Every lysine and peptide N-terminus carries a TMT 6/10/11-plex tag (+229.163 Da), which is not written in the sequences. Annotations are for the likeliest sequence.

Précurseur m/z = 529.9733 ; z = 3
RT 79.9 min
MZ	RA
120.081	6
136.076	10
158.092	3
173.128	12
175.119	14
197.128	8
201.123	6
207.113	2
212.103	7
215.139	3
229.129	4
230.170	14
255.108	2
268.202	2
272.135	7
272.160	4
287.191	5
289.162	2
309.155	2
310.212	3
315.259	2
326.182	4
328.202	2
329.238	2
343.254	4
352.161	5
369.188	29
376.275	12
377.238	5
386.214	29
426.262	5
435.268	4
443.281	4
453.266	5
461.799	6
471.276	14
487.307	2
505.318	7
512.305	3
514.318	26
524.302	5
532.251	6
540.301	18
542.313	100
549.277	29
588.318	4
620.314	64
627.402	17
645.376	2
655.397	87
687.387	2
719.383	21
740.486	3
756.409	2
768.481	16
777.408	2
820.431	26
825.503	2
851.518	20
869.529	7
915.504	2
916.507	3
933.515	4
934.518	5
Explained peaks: immonium Y 136.076; y1-NH3 158.092; internal TV-CO 173.128; y1 175.119; internal LT-H2O 197.128; internal TV 201.123; internal PN 212.103; internal LT 215.139; tag ion 230.170; y2-NH3 272.135; internal SAL 272.160; b1 287.191; y2 289.162; y3-NH3 369.188; y3 386.214; a3 443.281; b3-H2O 453.266; b3 471.276; a4 514.318; parent-NH3+++ 524.302; y4-NH3 532.251; b4 542.313; y4 549.277; y5 620.314; a5 627.402; b5 655.397; y6 719.383; a6 740.486; b6 768.481; y7 820.431; b7-H2O 851.518; b7 869.529; y8-H2O 915.504; y8 933.515; y8 isotope 934.518
Candidate sequences:
1. GPSALLTVAYPNR (confidence 0.99)
Monoisotopic mass: 1586.8983 Da; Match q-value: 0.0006; Organism: Drosophila melanogaster; Residues whose order the peaks leave open: P2-S3

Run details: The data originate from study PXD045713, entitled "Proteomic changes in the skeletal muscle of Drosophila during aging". Source species: Drosophila melanogaster. For digestion, trypsin was used. Spectra were recorded on Orbitrap Fusion using HCD fragmentation.